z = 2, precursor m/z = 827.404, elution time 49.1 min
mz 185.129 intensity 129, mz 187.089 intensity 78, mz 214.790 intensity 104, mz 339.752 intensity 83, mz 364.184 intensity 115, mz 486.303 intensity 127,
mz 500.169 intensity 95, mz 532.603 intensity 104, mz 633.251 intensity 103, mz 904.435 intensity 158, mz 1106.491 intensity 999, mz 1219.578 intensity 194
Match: ALSYISDSDSEPTIR [90%]
Modifications: none; Intensity explained: 75%; Cleavages seen: 5 of 14
Matched peaks: b2 (185.129), int LSY (364.184), y4 (486.303), y8 (904.435), y10 (1106.491), y11 (1219.578)

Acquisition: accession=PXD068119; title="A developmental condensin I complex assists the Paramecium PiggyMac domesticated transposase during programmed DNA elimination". Sample source (organism): Paramecium tetraurelia. The study asks how the Paramecium PiggyMac (Pgm) domesticated transposase and its PgmL partners are targeted during programmed DNA elimination. Proximity labelling proteomes of Pgm and PgmL4a revealed condensin I subunits, and immunoprecipitations of a developmental condensin tested its physical links to the cleavage machinery. Digestion: trypsin. The spectra were recorded on timsTOF Pro 2.